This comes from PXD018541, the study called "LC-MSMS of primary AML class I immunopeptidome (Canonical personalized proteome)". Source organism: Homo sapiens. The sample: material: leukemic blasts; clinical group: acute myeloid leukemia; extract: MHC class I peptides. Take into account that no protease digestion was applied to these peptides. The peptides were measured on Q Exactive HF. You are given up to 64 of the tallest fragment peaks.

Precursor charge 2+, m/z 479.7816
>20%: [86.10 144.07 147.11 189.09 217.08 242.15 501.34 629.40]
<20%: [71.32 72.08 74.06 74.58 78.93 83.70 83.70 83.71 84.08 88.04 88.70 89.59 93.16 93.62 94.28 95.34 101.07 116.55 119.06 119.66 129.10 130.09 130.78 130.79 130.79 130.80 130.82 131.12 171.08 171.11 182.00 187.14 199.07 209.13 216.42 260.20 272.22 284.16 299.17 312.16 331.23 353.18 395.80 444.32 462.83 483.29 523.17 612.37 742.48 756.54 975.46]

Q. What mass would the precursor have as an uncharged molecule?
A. 957.549 Da = 2 × (m/z − 1.00728).

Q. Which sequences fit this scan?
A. {"DTLQGIALK": "very strong, 99%"}

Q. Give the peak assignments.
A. [(74.06, "T immonium"), (84.08, "K-NH3 immonium"), (86.10, "L/I immonium"), (88.04, "a1"), (101.07, "Q immonium"), (129.10, "y1-H2O"), (130.09, "y1-NH3"), (147.11, "y1"), (171.11, "GI internal"), (189.09, "a2"), (199.07, "b2-H2O"), (217.08, "b2"), (242.15, "LQ internal"), (260.20, "y2"), (299.17, "LQG internal"), (312.16, "b3-H2O"), (331.23, "y3"), (444.32, "y4"), (501.34, "y5"), (612.37, "y6-NH3"), (629.40, "y6"), (742.48, "y7")]

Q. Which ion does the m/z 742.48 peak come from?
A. m/z 742.48 is y7: the last 7 residues (LQGIALK), charge 1+.

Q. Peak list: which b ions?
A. b2.

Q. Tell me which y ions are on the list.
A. y1, y2, y3, y4, y5, y6 and y7.

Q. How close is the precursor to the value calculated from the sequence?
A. theoretical_mz=479.7820; error=-0.9 ppm.